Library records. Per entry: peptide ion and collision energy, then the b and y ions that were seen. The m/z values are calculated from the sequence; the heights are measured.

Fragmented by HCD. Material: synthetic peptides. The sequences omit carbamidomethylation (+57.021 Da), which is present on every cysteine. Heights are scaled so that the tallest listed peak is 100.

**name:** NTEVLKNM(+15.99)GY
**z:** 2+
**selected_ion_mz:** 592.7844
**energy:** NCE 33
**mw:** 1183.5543
182.081 [19.0] <y1>
216.098 [100.0] <b2>
239.103 [15.0] <y2>
345.140 [33.0] <b3>
371.184 [2.0] <y6 2+>
386.138 [9.0] <y3>
420.718 [2.0] <y7 2+>
444.209 [16.0] <b4>
485.239 [1.0] <y8 2+>
500.181 [27.0] <y4>
557.293 [2.0] <b5>
628.276 [69.0] <y5>
741.360 [85.0] <y6>
799.431 [5.0] <b7>
840.428 [53.0] <y7>
946.466 [2.0] <b8>
969.471 [34.0] <y8>
1003.488 [2.0] <b9>
1070.519 [3.0] <y9>
//

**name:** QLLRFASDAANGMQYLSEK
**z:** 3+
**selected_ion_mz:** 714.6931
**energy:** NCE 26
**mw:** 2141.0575
147.113 [20.0] <y1>
242.150 [10.0] <b2>
276.155 [10.0] <y2>
363.187 [70.0] <y3>
466.253 [30.0] <b8 2+>
476.271 [25.0] <y4>
501.772 [70.0] <b9 2+>
535.253 [25.0] <y9 2+>
537.291 [25.0] <b10 2+>
594.312 [10.0] <b11 2+>
606.290 [5.0] <y11 2+>
622.823 [40.0] <b12 2+>
639.335 [50.0] <y5>
688.343 [5.0] <b13 2+>
729.441 [10.0] <b6>
752.372 [5.0] <b14 2+>
767.393 [75.0] <y6>
816.473 [15.0] <b7>
833.904 [15.0] <b15 2+>
898.434 [30.0] <y7>
931.500 [35.0] <b8>
950.965 [20.0] <y17 2+>
955.455 [100.0] <y8>
1002.537 [35.0] <b9>
1007.507 [5.0] <y18 2+>
1069.498 [85.0] <y9>
1073.574 [50.0] <b10>
1140.535 [20.0] <y10>
1244.638 [5.0] <b12>
//

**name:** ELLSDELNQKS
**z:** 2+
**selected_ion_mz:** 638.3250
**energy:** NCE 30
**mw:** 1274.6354
106.050 [4.0] <y1>
234.145 [24.0] <y2>
243.134 [96.0] <b2>
356.218 [7.0] <b3>
362.203 [12.0] <y3>
417.204 [3.0] <y7 2+>
443.250 [2.0] <b4>
460.720 [4.0] <y8 2+>
476.246 [35.0] <y4>
517.262 [11.0] <y9 2+>
558.277 [5.0] <b5>
573.804 [2.0] <y10 2+>
589.330 [22.0] <y5>
718.373 [23.0] <y6>
800.404 [6.0] <b7>
833.400 [38.0] <y7>
920.432 [100.0] <y8>
1033.516 [54.0] <y9>
//

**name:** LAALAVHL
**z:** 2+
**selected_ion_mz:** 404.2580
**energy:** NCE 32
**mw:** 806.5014
132.102 [9.0] <y1>
185.128 [54.0] <b2>
256.166 [34.0] <b3>
269.161 [100.0] <y2>
368.229 [16.0] <y3>
439.266 [20.0] <y4>
552.350 [12.0] <y5>
623.388 [22.0] <y6>
694.425 [17.0] <y7>
//

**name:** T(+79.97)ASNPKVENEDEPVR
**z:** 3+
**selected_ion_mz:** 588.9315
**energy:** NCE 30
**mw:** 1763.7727
175.119 [29.0] <y1>
186.124 [13.0] <y3 2+>
253.058 [7.0] <b2>
371.240 [94.0] <y3>
500.283 [64.0] <y4>
607.804 [6.0] <y10 2+>
615.310 [100.0] <y5>
656.331 [89.0] <y11 2+>
713.352 [24.0] <y12 2+>
744.352 [46.0] <y6>
756.868 [29.0] <y13 2+>
792.387 [22.0] <y14 2+>
858.395 [32.0] <y7>
987.438 [27.0] <y8>
1086.506 [12.0] <y9>
//

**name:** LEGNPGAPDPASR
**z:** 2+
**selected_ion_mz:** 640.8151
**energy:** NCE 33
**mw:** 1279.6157
175.119 [4.0] <y1>
243.134 [44.0] <b2>
262.151 [2.0] <y2>
300.155 [10.0] <b3>
321.664 [3.0] <y6 2+>
333.188 [1.0] <y3>
357.182 [1.0] <y7 2+>
414.198 [21.0] <b4>
430.241 [98.0] <y4>
434.220 [50.0] <y9 2+>
491.241 [2.0] <y10 2+>
511.251 [2.0] <b5>
545.268 [2.0] <y5>
568.273 [2.0] <b6>
639.310 [6.0] <b7>
642.321 [72.0] <y6>
713.358 [11.0] <y7>
770.379 [19.0] <y8>
851.389 [2.0] <b9>
867.432 [100.0] <y9>
981.475 [2.0] <y10>
1038.496 [15.0] <y11>
//

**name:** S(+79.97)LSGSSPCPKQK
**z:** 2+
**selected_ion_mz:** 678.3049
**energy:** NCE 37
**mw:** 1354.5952
147.113 [21.0] <y1>
275.171 [22.0] <y2>
281.090 [18.0] <b2>
368.122 [8.0] <b3>
379.205 [13.0] <y6 2+>
403.266 [8.0] <y3>
422.721 [6.0] <y7 2+>
466.237 [2.0] <y8 2+>
494.748 [8.0] <y9 2+>
500.319 [100.0] <y4>
538.264 [19.0] <y10 2+>
660.350 [13.0] <y5>
757.403 [95.0] <y6>
844.435 [47.0] <y7>
931.467 [29.0] <y8>
988.488 [49.0] <y9>
1075.520 [36.0] <y10>
//

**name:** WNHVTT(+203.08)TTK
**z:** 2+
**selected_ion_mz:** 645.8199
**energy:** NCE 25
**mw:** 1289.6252
147.113 [23.0] <y1>
248.160 [20.0] <y2>
301.130 [92.0] <b2>
349.208 [14.0] <y3>
438.188 [100.0] <b3>
495.759 [75.0] <y7 2+>
537.257 [86.0] <b4>
552.780 [8.0] <y8 2+>
638.305 [36.0] <b5>
653.335 [5.0] <y4>
754.383 [38.0] <y5>
853.451 [22.0] <y6>
942.432 [16.0] <b6>
990.510 [41.0] <y7>
//

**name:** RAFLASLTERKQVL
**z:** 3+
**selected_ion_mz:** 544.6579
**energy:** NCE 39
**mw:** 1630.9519
132.102 [58.0] <y1>
231.170 [11.0] <y2>
280.171 [5.0] <b5 2+>
375.214 [58.0] <b3>
487.324 [6.0] <y4>
488.298 [85.0] <b4>
559.335 [72.0] <b5>
573.325 [22.0] <b10 2+>
637.372 [68.0] <b11 2+>
646.367 [100.0] <b6>
701.402 [29.0] <b12 2+>
738.433 [7.0] <y13 2+>
759.451 [13.0] <b7>
772.468 [17.0] <y6>
860.499 [7.0] <b8>
873.515 [60.0] <y7>
986.599 [9.0] <y8>
1073.631 [11.0] <y9>
//